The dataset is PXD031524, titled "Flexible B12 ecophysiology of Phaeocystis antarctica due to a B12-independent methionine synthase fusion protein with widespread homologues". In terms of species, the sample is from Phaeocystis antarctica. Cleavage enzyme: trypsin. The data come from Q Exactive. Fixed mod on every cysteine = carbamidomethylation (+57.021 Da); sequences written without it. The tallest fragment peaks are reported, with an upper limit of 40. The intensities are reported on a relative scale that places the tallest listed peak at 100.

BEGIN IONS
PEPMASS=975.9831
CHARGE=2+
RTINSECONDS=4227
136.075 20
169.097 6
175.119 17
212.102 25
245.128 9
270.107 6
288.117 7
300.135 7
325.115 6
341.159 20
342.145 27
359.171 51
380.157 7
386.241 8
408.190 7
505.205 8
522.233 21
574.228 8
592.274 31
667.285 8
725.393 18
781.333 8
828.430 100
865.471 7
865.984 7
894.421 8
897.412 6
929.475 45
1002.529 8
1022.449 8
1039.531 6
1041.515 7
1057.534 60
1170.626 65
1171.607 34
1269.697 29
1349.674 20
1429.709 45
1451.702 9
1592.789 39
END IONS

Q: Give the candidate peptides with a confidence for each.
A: NPFYCVIQTPGSNNAIR (confidence 0.99)

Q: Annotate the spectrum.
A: 175.119 [y1]; 828.430 [y8]; 929.475 [y9]; 1057.534 [y10]; 1170.626 [y11]; 1269.697 [y12]; 1429.709 [y13]; 1592.789 [y14]; 212.102 [b2]; 359.171 [b3]; 522.233 [b4]; 781.333 [b6]; 894.421 [b7]; 1039.531 [y10-H2O]; 341.159 [b3-H2O]; 342.145 [b3-NH3]; 505.205 [b4-NH3]; 245.128 [int PF]; 667.285 [int PFYCV]; 136.075 [Y immonium]
Further peaks fit a co-eluting peptide: EGTLVTPYSPSILPSCTK [z=2] - 288.117 [b3]; 408.190 [y3]; 592.274 [y5]; 1002.529 [y9]; 1349.674 [y12]